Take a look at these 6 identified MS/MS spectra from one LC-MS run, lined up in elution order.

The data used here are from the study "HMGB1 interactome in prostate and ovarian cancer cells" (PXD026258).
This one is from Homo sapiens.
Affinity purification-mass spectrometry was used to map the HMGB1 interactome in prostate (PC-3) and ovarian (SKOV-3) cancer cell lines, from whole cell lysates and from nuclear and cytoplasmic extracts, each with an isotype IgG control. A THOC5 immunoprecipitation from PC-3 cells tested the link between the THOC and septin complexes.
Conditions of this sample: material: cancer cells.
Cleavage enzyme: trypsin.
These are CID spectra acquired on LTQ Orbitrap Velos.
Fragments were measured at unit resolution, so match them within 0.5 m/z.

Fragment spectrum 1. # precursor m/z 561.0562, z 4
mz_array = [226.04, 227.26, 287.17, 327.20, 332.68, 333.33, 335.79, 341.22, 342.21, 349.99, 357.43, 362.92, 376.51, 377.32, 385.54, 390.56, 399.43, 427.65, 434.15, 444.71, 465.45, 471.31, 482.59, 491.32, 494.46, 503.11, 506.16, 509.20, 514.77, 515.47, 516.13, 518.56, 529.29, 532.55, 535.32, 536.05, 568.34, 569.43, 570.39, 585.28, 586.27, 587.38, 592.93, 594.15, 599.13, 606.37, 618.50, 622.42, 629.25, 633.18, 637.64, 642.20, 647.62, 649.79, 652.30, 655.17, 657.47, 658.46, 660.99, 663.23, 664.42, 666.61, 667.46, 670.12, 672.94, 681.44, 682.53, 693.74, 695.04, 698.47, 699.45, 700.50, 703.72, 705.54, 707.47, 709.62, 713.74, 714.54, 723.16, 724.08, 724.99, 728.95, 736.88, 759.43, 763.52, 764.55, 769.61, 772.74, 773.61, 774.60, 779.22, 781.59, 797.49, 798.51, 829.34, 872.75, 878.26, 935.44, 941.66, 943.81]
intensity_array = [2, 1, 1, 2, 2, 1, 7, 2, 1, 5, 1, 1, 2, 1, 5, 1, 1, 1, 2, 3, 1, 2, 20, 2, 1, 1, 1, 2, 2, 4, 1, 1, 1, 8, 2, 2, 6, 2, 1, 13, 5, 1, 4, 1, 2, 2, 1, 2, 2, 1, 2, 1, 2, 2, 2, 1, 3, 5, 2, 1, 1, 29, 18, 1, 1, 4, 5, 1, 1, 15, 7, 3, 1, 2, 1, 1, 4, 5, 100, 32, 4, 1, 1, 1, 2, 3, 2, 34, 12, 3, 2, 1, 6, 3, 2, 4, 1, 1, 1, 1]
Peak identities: 535.32 y9++ | 592.93 y10++ +D | 666.61 y11++ +F | 723.16 y12++ +L | 482.59 y12+++ | 772.74 y13++ +V | 585.28 b5 | 698.47 b6 +L | 797.49 b7 +V | 568.34 b5-NH3 | 681.44 b6-NH3 | 569.43 b5-NH3 isotope | 586.27 b5 isotope | 699.45 b6 isotope | 798.51 b7 isotope
Peptide call: DKLNNLVLFDKATYDKLCK
Confidence in the match: 90%
Also possible: -
Protein: Small ribosomal subunit protein eS25 (RPS25, P62851) | Species: Homo sapiens

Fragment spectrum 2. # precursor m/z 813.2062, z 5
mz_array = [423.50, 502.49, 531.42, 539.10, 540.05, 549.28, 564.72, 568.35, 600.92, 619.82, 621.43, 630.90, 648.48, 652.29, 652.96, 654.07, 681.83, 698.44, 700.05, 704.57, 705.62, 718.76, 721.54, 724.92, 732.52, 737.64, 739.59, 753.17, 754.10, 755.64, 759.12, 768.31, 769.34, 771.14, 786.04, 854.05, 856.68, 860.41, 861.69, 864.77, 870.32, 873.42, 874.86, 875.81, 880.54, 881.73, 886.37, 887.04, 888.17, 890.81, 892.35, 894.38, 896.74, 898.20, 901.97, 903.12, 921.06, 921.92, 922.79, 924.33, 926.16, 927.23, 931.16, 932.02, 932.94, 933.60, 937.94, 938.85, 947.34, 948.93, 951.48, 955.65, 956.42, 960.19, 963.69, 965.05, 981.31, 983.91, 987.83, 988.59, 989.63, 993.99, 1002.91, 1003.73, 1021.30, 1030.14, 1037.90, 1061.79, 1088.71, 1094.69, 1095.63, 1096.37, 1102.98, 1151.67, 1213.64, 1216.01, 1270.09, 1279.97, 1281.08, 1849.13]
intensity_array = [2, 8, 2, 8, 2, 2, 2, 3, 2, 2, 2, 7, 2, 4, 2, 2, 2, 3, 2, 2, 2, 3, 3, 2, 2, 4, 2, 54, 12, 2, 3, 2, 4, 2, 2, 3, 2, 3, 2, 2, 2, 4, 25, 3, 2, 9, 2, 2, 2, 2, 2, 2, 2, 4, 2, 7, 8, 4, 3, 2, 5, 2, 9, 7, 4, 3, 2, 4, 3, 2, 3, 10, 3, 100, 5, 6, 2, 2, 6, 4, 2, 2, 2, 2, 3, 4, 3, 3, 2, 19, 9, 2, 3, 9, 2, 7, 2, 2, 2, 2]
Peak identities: 753.17 y14++ | 881.73 y16++ +EQ | 921.06 y25+++ | 568.35 b5 | 1094.69 b20++
Peptide call: ILDILGETCKSEPVKEESSELEQPFAQDTSSVGPDRK
Confidence in the match: 90%
Also possible: -

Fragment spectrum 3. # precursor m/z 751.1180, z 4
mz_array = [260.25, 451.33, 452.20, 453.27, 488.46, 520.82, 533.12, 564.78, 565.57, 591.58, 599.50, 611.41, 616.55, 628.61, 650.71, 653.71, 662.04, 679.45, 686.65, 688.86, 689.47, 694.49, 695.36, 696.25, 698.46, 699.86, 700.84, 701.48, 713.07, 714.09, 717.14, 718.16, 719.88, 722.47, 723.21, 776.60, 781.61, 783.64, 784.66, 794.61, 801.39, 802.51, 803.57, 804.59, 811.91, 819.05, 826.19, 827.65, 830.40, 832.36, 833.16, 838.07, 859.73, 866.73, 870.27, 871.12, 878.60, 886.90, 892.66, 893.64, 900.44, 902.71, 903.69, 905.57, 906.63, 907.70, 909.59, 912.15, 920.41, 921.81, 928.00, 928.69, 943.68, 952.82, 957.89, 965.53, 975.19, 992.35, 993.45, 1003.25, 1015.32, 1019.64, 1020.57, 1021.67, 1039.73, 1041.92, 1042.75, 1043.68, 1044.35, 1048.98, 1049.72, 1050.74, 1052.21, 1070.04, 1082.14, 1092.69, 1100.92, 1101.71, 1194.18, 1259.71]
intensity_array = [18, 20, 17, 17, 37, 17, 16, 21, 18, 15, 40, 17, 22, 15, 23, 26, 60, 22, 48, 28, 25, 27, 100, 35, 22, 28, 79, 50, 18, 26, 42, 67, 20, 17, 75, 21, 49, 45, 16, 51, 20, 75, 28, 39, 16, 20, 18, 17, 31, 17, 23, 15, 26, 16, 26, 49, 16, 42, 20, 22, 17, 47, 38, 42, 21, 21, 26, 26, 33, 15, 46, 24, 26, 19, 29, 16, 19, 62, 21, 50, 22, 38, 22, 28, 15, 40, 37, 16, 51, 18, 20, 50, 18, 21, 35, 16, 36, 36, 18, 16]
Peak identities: 488.46 y4 | 616.55 y5 +Q | 802.51 y6 +W | 905.57 y7 +C | 1019.64 y8 +N | 1050.74 y18++ | 700.84 y18+++ | 260.25 b2 +MK | 686.65 b6 | 902.71 b8 +DT | 992.35 b18++ | 662.04 b18+++ | 1039.73 b10-NH3 | 1100.92 b20++ or y19++ | 803.57 y6 isotope | 906.63 y7 isotope | 1020.57 y8 isotope
Peptide call: MKLTVIDTPGFGDHINNENCWQPIMK
Confidence in the match: 90%
Also possible: -
Protein: Septin-9 (SEPTIN9, Q9UHD8) | Species: Homo sapiens

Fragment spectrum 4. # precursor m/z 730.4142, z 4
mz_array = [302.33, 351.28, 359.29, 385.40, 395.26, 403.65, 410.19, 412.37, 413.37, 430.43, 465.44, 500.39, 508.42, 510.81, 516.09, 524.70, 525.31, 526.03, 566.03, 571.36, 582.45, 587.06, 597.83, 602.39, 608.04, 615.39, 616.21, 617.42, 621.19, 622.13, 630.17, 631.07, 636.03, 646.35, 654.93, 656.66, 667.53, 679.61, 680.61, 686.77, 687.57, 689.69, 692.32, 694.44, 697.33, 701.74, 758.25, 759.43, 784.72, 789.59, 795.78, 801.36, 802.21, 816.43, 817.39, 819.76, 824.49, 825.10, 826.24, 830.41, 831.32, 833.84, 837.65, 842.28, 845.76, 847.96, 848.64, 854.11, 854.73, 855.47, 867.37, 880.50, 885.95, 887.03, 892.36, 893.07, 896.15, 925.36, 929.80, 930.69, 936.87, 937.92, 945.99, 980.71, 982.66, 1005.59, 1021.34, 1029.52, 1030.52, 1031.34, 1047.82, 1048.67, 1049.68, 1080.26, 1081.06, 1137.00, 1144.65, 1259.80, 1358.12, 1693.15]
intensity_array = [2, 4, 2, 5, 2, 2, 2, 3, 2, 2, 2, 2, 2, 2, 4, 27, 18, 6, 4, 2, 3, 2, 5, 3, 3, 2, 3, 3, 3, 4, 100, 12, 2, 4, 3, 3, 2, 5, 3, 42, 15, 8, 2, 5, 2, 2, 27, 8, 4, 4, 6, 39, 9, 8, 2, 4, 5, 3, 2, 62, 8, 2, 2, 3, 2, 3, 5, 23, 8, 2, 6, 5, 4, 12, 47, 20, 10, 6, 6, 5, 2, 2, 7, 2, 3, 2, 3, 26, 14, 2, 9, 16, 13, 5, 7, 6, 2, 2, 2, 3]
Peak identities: 1259.80 y12 | 980.71 y19++ | 789.59 b8 | 830.41 b17++ | 524.70 y15-H2O+++ | 630.17 b13++ or y12++ | 758.25 b24+++ or b16-NH3++
Peptide call: SKFGANAILGVSLAVCKAGAVEKGVPLYR
Confidence in the match: 90%
Also possible: -
Protein: Alpha-enolase (ENO1, P06733) | Species: Homo sapiens

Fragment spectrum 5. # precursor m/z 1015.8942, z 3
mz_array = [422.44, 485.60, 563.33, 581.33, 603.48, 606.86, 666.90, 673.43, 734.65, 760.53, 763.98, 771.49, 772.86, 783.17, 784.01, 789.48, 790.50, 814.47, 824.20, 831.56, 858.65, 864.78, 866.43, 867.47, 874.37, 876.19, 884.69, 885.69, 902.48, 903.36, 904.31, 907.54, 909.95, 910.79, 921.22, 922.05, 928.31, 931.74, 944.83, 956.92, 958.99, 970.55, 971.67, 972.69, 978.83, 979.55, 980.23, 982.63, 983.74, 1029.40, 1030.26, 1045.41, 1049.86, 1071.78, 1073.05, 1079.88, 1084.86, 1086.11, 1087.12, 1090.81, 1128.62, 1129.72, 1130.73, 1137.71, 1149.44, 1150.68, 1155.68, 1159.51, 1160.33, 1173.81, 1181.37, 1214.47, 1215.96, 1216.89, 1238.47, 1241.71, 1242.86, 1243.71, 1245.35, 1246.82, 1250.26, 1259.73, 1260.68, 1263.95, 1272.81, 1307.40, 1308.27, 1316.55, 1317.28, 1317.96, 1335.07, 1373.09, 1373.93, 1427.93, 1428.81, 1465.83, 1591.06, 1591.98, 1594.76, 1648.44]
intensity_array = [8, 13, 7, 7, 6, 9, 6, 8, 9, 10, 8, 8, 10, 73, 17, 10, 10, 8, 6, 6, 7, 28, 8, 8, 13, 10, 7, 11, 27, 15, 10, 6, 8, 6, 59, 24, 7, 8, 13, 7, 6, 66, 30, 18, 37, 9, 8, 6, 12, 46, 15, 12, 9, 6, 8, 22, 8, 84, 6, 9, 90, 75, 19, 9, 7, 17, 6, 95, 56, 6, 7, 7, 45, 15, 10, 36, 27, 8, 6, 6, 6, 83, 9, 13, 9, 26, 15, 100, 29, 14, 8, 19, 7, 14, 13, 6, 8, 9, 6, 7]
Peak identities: 970.55 y9 | 734.65 y13++ | 783.17 y14++ +P | 864.78 y15++ +Y | 921.22 y16++ +L | 978.83 y17++ +D | 1029.40 y18++ +T | 1159.51 y20++ +FL | 1215.96 y21++ +L | 1316.55 y23++ +NS | 1373.09 y24++ +I | 1250.26 y22-H2O++ | 971.67 y9 isotope
Peptide call: STLINSLFLTDLYPERVIPGAAEKIER
Confidence in the match: 99%
Also possible: -
Modifications: none | Backbone bonds with an ion: 11 of 26 | Protein: Septin-2 (SEPTIN2, Q15019) | Species: Homo sapiens

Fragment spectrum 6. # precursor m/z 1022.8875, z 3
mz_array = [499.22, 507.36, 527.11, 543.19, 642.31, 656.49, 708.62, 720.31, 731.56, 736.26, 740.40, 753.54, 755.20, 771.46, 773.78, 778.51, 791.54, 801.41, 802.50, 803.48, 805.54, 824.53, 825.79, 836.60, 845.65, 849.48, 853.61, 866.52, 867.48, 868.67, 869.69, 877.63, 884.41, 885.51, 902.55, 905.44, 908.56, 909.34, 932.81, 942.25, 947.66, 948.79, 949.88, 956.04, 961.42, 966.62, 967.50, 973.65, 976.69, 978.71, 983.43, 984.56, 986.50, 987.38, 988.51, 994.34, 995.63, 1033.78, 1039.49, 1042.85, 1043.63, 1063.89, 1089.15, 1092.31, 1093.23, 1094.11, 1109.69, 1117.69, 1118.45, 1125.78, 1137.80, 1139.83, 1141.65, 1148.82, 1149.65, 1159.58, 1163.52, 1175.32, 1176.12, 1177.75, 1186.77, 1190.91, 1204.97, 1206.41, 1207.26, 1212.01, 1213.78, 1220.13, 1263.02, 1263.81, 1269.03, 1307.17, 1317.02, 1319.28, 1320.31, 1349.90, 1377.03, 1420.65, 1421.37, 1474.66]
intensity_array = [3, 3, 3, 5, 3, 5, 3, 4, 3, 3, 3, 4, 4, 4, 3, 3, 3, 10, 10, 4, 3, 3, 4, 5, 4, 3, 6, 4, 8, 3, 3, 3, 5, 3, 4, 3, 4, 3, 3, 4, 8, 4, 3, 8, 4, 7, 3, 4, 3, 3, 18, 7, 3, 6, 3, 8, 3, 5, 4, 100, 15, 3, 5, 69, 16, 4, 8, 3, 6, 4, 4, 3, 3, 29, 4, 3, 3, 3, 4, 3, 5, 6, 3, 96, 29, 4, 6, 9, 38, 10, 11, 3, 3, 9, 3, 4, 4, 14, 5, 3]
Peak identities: 1213.78 y11 | 1042.85 y19++ | 1092.31 y20++ +V | 1148.82 y21++ +L | 1206.41 y22++ +D | 1263.02 y23++ +I | 1319.28 y24++ +L | 1420.65 y26++ +SD | 543.19 b5 | 656.49 b6 +I | 771.46 b7 +D | 884.41 b8 +L | 983.43 b9 +V | 1109.69 y10-NH3 | 885.51 b8 isotope | 984.56 b9 isotope
Peptide call: NLSDLIDLVPSLCEDLLSSVDQPLKIAR
Confidence in the match: 90%
Also possible: -
Protein: F-actin-capping protein subunit beta (CAPZB, P47756) | Species: Homo sapiens